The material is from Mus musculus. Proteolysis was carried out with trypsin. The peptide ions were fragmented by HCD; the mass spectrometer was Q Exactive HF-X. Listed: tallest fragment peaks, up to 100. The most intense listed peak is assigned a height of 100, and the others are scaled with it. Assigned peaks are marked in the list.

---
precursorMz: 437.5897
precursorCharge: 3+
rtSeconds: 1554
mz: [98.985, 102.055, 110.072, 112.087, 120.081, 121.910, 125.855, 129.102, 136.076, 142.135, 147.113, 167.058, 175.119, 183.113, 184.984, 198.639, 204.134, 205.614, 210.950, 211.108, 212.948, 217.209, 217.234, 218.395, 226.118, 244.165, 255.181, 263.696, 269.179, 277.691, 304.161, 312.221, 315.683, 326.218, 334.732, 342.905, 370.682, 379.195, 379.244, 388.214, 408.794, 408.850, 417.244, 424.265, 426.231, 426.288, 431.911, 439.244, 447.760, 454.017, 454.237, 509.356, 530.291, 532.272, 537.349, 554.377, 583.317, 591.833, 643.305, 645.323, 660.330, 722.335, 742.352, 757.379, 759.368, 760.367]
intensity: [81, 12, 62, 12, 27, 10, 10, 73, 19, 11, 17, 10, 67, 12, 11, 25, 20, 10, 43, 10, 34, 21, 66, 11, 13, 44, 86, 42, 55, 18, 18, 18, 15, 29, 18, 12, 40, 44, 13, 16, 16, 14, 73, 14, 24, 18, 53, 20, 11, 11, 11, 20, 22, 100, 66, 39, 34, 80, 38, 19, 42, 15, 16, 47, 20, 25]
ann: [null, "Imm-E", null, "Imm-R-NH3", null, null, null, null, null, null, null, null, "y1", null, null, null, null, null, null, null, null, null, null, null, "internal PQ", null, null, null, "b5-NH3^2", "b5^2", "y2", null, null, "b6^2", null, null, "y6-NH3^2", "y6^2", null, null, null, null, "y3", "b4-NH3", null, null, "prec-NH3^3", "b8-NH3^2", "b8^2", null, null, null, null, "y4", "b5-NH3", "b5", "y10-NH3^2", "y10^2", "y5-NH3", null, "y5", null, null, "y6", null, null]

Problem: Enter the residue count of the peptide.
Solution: Number of residues: 11.

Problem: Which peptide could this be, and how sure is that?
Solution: KGRVLPQDLER
Match probability: 0.99

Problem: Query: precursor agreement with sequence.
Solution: The deviation from the calculated m/z of 437.5895 is +0.5 ppm.

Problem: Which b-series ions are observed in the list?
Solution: b5, b6 and b8.